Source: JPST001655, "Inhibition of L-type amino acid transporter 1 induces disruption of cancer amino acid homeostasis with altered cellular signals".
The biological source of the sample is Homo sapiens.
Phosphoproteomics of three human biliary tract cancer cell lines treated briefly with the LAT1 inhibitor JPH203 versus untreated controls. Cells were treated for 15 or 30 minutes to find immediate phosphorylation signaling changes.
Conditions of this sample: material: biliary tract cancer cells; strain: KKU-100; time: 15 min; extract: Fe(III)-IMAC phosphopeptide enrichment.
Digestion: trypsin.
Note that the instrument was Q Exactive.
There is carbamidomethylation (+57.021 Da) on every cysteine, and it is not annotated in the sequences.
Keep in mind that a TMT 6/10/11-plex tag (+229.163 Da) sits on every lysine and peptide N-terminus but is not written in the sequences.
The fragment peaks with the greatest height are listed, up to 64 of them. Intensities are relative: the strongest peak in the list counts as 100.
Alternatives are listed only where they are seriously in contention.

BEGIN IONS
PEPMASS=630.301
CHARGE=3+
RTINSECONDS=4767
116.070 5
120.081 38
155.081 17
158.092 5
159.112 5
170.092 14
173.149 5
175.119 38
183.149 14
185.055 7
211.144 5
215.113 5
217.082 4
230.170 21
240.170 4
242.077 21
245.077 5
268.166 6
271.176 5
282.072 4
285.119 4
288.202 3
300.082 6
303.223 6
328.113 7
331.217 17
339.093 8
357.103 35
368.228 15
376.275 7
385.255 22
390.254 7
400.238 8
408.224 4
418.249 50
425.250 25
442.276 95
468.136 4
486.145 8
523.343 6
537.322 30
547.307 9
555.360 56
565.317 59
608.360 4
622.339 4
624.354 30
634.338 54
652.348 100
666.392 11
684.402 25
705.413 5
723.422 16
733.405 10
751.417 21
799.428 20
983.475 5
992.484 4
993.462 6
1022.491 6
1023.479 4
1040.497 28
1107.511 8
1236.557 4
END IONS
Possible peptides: {"TSFSVGS[+79.9663]DDELGPIR": "99%"}
Mods: phosphorylation on S7
Chemical formula: C75[13C]4H127N19[15N]O31P
Calculated monoisotopic mass: 1887.8818 Da
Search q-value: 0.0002
Organism: Homo sapiens
Neutral mass: 1887.881 Da
Peak annotations:
120.081	imm(F)
155.081	int(GP)
158.092	y1-NH3
175.119	y1
183.149	int(PI-CO)
211.144	int(PI)
217.082	int(DE-CO)
230.170	cleaved tag
245.077	int(DE)
268.166	int(LGP)
271.176	y2-NH3
288.202	y2
303.223	a1
331.217	b1
368.228	y3-NH3
385.255	y3
390.254	a2
400.238	b2-H2O
418.249	b2
425.250	y4-NH3
442.276	y4
537.322	a3
547.307	b3-H2O
555.360	y5
565.317	b3
624.354	a4
634.338	b4-H2O
652.348	b4
666.392	y6-H2O
684.402	y6
723.422	a5
733.405	b5-H2O
751.417	b5
799.428	y7
983.475	y9-H3PO4
992.484	b8-H3PO4
1040.497	y10-H3PO4
1107.511	b9-H3PO4
1236.557	b10-H3PO4